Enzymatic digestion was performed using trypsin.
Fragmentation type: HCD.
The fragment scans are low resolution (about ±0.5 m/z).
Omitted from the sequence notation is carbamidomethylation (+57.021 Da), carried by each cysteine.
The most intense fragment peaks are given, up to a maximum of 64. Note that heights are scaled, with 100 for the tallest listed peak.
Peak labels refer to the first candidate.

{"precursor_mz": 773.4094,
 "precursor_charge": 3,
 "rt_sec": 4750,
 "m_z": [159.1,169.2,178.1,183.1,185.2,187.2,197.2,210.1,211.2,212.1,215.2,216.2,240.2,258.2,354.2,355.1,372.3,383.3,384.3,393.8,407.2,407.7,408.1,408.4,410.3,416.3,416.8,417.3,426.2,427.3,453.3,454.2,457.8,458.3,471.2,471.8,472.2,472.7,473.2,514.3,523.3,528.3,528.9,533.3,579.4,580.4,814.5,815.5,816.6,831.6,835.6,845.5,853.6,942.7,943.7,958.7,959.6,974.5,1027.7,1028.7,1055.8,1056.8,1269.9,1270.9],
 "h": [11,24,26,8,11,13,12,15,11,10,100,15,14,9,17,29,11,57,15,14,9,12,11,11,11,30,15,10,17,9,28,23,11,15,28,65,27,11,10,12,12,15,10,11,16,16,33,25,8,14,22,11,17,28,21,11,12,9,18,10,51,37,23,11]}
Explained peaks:
215.2 → y2
814.5 → b16^2
355.1 → b3-NH3
453.3 → b4-H2O
471.2 → b4
1269.9 → y12
835.6 → b8-H2O
853.6 → b8
354.2 → b3-H2O
240.2 → b2-NH3
197.2 → y2-H2O
372.3 → b3
1270.9 → y12 13C
974.5 → y19^2
Interpretation: QQDVPLGDPVPPSQLGPHQLPV
Certainty: 60%
Other contenders: none close
Precursor neutral mass: 2317.206 Da